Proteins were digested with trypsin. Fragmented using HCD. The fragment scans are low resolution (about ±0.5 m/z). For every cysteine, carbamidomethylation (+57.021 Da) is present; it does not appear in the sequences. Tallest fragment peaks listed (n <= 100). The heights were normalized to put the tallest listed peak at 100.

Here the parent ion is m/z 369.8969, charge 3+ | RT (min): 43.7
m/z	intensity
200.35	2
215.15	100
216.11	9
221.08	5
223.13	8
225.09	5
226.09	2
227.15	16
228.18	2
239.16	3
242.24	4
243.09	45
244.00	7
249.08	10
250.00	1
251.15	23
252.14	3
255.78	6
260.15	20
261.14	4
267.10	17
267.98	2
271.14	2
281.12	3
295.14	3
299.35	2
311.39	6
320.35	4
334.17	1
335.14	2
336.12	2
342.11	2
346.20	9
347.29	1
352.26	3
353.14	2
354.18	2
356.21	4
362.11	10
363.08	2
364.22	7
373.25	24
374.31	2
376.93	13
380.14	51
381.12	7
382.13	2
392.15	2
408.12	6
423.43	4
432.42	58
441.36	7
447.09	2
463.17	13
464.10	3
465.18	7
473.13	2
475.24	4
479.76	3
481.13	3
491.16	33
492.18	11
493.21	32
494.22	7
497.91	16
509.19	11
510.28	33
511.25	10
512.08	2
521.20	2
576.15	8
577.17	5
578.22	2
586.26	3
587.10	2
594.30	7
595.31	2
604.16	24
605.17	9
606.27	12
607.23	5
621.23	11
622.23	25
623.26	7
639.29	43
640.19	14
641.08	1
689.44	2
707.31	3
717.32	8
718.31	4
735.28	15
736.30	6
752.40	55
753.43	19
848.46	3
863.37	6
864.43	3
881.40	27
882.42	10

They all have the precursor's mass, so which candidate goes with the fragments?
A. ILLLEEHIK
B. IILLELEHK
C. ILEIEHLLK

C: ILEIEHLLK.

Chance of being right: 0.99
Fragment annotation: b2 = 227.15, y2-NH3 = 243.09, y4^2+ = 255.78, y2 = 260.15, y3 = 373.25, y3 13C = 374.31, y6^2+ = 376.93, y8^2+ = 497.91, y4 = 510.28, y4 13C = 511.25, y5 = 639.29, y5 13C = 640.19, b6-H2O = 717.32, b6-H2O 13C = 718.31, b6 = 735.28, b6 13C = 736.30, y6 = 752.40, y6 13C = 753.43, b7 = 848.46, y7 = 881.40, y7 13C = 882.42